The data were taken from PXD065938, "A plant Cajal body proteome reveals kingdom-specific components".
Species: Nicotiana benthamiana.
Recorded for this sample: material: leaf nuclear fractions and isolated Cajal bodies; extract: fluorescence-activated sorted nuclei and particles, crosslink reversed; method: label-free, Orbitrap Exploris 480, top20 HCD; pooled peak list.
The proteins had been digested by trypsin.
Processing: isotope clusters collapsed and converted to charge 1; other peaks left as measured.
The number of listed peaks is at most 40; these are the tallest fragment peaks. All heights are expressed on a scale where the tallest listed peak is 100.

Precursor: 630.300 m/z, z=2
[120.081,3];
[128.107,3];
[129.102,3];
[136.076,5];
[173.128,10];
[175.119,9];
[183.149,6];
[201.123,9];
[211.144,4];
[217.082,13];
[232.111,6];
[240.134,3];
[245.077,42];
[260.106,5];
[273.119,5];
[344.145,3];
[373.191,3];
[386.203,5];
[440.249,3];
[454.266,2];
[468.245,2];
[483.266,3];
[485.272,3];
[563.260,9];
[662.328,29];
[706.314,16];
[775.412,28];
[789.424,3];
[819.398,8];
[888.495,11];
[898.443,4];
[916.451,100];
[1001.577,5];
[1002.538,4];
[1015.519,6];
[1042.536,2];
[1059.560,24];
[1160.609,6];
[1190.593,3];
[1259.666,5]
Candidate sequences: {"DEVPLSEWER": "99%"}
PTMs: none | Theoretical neutral mass: 1258.5830 Da | Share of listed intensity explained: 56% | Bond coverage: 5 of 9 | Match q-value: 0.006 | Precursor neutral mass: 1258.585 Da | Cleavage: one end was not made by the enzyme | Stretches of unproven order: D1-E2, S6-E9
Identified fragments: 175.12 y1, 706.31 y5, 819.40 y6, 916.45 y7, 1015.52 y8, 245.08 b2, 344.15 b3, 898.44 y7-H2O, 217.08 a2, 173.13 internal LS-CO, 183.15 internal PL-CO, 201.12 internal LS, 211.14 internal PL